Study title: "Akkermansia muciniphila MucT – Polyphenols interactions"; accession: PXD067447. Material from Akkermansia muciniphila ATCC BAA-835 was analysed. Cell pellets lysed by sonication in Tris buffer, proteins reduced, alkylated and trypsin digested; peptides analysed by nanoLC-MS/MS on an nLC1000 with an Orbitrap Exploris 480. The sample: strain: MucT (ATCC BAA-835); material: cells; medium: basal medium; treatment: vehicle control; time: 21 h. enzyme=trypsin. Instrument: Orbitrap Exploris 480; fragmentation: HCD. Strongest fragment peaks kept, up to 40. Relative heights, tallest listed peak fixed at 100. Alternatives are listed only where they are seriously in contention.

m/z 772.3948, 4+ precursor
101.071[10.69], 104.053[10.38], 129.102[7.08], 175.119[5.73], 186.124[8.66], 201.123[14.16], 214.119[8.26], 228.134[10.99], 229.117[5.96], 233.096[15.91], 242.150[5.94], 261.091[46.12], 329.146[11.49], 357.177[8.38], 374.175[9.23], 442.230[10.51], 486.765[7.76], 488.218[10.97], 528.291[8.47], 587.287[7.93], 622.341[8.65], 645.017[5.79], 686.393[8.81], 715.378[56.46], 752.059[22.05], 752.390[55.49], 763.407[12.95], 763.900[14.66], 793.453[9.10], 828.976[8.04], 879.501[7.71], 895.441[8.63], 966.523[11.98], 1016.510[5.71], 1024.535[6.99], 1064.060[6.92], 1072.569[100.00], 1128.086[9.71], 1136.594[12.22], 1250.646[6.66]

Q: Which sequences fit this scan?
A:
1. MEINVDIQPDC[+71.0371]TATLKASIPAETTAARR | 0.90

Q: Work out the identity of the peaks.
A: 175.119: y1+, 486.765: y9++, 622.341: y12++, 686.393: y13++, 793.453: y15++, 828.976: y16++, 879.501: y17++, 966.523: y18++, 1072.569: y20++, 715.378: y20+++, 1136.594: y21++, 1250.646: y23++, 261.091: b2+, 374.175: b3+, 488.218: b4+, 587.287: b5+, 1128.086: y21-NH3++, 233.096: a2+, 186.124: int NV-CO, 201.123: int SI, 214.119: int NV, 228.134: int IN, 229.117: int DI, 242.150: int IQ, 329.146: int NVD, 357.177: int EIN, 442.230: int INVD, 101.071: Q immonium, 104.053: M immonium

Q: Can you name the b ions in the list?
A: b2, b3, b4 and b5.

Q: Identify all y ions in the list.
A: y1, y9, y12, y13, y15, y16, y17, y18, y20, y21 and y23.

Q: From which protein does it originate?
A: Trigger factor (tig, B2UQZ3), residues 1 to 28.

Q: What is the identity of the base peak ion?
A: That peak, m/z 1072.569, is y20++: the last 20 residues (PDCTATLKASIPAETTAARR), charge 2+.